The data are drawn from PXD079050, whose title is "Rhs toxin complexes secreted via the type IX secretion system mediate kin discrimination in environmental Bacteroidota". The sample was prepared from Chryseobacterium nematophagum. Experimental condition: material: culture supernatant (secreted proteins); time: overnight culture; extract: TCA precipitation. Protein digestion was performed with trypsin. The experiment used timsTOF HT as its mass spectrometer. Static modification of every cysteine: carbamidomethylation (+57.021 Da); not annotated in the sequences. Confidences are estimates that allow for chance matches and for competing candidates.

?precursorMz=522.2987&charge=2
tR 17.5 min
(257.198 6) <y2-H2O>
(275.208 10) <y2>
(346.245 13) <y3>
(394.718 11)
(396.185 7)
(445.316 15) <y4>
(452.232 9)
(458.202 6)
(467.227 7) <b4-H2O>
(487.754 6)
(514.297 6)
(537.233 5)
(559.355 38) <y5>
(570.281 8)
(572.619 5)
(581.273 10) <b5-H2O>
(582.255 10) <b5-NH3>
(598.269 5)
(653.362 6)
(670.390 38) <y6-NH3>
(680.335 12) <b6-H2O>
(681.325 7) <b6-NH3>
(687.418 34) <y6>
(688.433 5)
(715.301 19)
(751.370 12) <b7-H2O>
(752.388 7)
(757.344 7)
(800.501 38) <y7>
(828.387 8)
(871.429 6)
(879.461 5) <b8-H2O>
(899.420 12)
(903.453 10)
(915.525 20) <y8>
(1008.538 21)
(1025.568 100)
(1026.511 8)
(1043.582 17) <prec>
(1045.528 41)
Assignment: QDIQNVAKK, near certain, 99%
Formula: C44H78N14O15; Calculated mass: 1042.5771 Da; Bond coverage: 7 of 8; Protein's organism: Chryseobacterium nematophagum; Measured neutral mass: 1042.583 Da